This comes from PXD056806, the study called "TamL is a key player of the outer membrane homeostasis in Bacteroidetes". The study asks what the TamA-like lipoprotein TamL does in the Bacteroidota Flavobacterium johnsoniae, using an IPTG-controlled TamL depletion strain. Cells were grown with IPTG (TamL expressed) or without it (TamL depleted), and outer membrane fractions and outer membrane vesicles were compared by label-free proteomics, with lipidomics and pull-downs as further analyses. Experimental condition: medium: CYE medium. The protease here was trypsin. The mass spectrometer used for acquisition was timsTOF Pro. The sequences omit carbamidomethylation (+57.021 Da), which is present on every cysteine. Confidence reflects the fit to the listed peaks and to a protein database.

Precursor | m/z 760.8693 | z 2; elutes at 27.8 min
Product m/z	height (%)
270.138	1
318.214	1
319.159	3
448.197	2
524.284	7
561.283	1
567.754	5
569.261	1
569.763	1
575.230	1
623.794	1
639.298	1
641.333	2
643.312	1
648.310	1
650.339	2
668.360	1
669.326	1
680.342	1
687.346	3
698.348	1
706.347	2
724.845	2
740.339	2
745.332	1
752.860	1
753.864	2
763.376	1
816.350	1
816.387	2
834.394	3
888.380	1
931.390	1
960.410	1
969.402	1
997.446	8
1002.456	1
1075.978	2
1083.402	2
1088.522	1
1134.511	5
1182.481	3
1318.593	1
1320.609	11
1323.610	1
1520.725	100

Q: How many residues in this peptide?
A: It contains 14 residues.

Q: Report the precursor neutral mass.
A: M = (m/z − 1.00728) × 2 = 1519.724 Da.

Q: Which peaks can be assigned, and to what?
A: y3 at 319.159, y4 at 448.197, y5 at 561.283, y6 at 648.310, y8 at 834.394, y9 at 997.446, y10 at 1134.511, y10++ at 567.754, y12 at 1320.609, b5 at 524.284, b6 at 687.346, b7 at 816.387, b6-H2O at 669.326, prec at 1520.725

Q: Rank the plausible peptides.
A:
- TVSVHYEGSLEN[Deamidated]GK | 95%

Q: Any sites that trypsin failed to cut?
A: None present.

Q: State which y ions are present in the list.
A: y3, y4, y5, y6, y8, y9, y10 and y12.

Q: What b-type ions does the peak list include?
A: b5, b6 and b7.

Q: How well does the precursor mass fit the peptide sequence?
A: With a calculated m/z of 760.8650, the error comes to +5.6 ppm.